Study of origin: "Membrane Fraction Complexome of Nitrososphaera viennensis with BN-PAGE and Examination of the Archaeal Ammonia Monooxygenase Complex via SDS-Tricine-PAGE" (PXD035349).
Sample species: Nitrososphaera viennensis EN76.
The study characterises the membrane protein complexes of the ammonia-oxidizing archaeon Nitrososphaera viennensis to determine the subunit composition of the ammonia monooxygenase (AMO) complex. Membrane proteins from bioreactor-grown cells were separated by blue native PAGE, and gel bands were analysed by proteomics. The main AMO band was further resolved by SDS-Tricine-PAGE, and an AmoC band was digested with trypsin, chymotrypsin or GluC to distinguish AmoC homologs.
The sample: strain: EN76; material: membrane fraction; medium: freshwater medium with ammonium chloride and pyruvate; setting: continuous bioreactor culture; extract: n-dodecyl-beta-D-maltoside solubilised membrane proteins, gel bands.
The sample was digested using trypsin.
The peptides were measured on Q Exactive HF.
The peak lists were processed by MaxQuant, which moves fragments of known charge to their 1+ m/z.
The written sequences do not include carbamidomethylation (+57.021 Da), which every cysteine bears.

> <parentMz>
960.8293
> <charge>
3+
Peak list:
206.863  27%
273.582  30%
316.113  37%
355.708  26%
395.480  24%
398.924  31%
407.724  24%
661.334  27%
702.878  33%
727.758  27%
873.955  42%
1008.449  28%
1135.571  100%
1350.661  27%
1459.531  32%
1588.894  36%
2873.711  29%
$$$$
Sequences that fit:
1) AEDLLNKDVHPSVIVDGYNAAAEQALK (prob. 0.60)
Fragment matches:
b(10) 1135.57
b(3) 316.11